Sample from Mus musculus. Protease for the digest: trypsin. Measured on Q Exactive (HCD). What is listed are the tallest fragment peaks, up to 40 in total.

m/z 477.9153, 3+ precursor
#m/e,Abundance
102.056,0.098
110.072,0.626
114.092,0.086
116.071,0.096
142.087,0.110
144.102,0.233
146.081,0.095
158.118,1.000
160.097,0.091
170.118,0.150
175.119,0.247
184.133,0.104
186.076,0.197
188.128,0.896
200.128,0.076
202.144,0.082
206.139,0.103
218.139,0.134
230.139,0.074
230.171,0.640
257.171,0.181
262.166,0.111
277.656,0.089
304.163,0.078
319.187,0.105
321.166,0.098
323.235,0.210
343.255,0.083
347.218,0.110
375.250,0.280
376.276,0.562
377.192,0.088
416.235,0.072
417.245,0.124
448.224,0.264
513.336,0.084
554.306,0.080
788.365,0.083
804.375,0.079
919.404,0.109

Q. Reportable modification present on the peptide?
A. Yes, the peptide has a TMT 6/10/11-plex tag on the N-terminus, carbamidomethylation on C2 and a TMT 6/10/11-plex tag on K8.

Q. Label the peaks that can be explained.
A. 376.276 -> y1+ +K[TMT6plex]; 513.336 -> y2+ +H; 257.171 -> y2++; 343.255 -> b1+ +[TMT6plex]-L; 804.375 -> b5+; 919.404 -> b6+ +D; 102.056 -> E immonium; 110.072 -> H immonium; 230.171 -> whole tag

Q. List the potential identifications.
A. [TMT6plex]-LC[Carbamidomethyl]GEDDHK[TMT6plex] (confidence 0.95)

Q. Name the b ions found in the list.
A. b1, b5 and b6.